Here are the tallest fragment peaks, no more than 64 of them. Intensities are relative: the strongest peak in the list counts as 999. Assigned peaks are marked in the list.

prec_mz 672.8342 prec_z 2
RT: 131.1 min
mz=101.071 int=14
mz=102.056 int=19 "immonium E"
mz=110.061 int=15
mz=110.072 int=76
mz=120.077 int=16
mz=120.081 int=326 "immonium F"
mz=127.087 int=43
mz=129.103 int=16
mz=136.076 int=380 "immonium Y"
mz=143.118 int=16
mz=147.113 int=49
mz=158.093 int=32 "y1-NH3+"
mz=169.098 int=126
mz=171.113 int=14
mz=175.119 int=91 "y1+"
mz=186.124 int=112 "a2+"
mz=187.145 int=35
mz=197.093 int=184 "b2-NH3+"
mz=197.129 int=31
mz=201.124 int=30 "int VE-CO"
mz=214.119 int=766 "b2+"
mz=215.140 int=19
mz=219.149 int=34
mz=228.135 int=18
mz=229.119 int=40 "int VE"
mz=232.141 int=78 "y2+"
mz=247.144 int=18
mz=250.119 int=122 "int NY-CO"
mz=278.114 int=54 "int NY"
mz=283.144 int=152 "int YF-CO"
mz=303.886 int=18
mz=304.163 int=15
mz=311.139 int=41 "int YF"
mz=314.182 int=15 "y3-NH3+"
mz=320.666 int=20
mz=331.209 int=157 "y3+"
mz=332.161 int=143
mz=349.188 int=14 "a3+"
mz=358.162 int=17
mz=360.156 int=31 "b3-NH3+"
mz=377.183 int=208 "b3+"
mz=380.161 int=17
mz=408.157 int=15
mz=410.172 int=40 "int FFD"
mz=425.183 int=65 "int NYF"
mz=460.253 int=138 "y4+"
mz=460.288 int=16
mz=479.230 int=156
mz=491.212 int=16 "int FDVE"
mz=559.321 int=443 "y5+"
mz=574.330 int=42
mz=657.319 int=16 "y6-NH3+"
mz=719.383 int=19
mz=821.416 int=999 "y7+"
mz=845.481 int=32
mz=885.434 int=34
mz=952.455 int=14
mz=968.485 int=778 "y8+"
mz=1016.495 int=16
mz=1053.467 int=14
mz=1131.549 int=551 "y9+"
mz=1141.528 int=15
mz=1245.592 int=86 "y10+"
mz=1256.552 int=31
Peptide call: VNYFFDVEVGR
Match probability: 99%
Other candidates: n/a
Formula: C63H89N15O18
Calculated monoisotopic mass: 1343.6510 Da
Error: +2.1 ppm
Bond coverage: 9 of 10
Precursor neutral mass: 1343.654 Da
Order not fixed by the main ion series: F5-D6

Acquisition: The origin of the sample is Homo sapiens. Recorded for this sample: material: stimulated saliva; extract: LysC and trypsin digest; method: nano-LC C18 reversed phase, Q Exactive HF, top12 DDA HCD. Fragmentation was done with HCD.